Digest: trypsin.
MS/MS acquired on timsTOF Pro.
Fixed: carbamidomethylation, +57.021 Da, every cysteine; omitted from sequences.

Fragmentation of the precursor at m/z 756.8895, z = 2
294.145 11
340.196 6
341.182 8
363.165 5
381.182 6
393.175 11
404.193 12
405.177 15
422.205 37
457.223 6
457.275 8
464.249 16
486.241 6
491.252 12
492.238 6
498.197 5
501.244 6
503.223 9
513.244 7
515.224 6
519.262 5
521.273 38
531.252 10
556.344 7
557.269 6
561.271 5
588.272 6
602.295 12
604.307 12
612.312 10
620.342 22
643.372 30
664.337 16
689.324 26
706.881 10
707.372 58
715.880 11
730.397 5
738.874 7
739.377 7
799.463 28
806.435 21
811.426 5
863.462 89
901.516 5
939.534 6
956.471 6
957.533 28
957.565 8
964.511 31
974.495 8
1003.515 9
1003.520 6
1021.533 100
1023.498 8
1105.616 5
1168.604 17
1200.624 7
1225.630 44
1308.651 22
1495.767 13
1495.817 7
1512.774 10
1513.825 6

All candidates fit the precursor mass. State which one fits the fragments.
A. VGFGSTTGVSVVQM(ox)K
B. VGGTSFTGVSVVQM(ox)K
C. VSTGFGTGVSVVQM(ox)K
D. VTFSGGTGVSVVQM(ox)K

VSTGFGTGVSVVQM(ox)K, labeled C.

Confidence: almost certain
Peak assignments: 294.145 -> y2+; 422.205 -> y3+; 521.273 -> y4+; 620.342 -> y5+; 707.372 -> y6+; 806.435 -> y7+; 863.462 -> y8+; 964.511 -> y9+; 1021.533 -> y10+; 1168.604 -> y11+; 1225.630 -> y12+; 492.238 -> b5+; 404.193 -> y3-H2O+; 405.177 -> y3-NH3+; 457.275 -> y4-CH4SO+; 556.344 -> y5-CH4SO+; 643.372 -> y6-CH4SO+; 799.463 -> y8-CH4SO+; 957.533 -> y10-CH4SO+; 1003.520 -> y10-H2O+; 604.307 -> y12-H2O++; 1308.651 -> y13-H2O+; 531.252 -> b6-H2O+; 689.324 -> b8-H2O+; 974.495 -> b11-H2O+; 464.249 -> a5+; 1512.774 -> precursor+; 363.165 -> internal TGFG; 393.175 -> internal STGF